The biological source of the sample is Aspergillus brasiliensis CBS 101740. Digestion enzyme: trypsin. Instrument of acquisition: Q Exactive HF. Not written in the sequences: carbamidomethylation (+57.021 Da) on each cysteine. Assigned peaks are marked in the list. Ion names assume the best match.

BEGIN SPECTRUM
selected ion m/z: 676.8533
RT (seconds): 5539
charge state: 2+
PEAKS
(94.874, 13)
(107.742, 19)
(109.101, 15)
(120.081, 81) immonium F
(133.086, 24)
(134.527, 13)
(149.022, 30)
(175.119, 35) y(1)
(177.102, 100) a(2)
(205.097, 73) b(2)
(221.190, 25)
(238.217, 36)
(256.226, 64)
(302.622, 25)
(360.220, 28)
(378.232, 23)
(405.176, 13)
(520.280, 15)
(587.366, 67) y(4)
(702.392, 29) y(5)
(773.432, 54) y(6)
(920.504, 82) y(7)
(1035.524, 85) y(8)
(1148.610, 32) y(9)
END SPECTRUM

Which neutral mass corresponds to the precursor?
The m/z less the proton mass (1.00728), all multiplied by 2, is 1351.692 Da.

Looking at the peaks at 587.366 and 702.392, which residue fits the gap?
The peaks are 115.026 apart, matching aspartate (D) with residue mass 115.027.

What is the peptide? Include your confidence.
GFLDFADWLIR (near certain)

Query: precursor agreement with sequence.
-0.3 ppm, based on a calculated m/z of 676.8535.

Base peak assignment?
The m/z 177.102 peak is a(2), meaning the first 2 residues (GF), charge 1+, minus CO.

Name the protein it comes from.
Phosphatidylserine decarboxylase (ASPBRDRAFT_49221, A0A1L9U396), residues 47 to 57.